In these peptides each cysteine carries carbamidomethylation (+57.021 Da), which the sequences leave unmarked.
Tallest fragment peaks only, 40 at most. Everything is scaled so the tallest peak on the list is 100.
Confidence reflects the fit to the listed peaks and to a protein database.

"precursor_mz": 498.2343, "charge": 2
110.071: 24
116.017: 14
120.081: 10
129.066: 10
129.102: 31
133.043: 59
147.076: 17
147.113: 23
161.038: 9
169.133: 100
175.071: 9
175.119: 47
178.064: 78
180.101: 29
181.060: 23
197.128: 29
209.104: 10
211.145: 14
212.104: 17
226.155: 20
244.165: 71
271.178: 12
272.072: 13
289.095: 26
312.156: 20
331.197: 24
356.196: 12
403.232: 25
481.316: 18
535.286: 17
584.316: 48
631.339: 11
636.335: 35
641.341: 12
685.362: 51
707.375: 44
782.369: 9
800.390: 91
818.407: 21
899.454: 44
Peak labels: 244.17 [y2]; 133.04 [a1]; 707.38 [y7]; 636.34 [y6]; 129.10 [y1-H2O]; 289.10 [b2]; 331.20 [y3]; 147.11 [y1]; 818.41 [y8-NH3]; 226.16 [y2-H2O]; 535.29 [y5]; 272.07 [b2-NH3]; 120.08 [immonium F]
Assignment: CQATGFSPK
How sure: 99%
Modified residues: only the fixed ones; Molecular formula: C42H66N12O14S; Monoisotopic mass: 994.4542 Da; Share of listed intensity explained: 33%; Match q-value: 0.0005; Specificity: one end was not made by the enzyme; Residues the ladder does not order: C1-Q2, G5-F6

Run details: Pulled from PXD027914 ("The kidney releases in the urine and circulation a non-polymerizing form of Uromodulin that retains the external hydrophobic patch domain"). Sample organism: Homo sapiens. Digestion protease: trypsin. Fragmentation technique: HCD.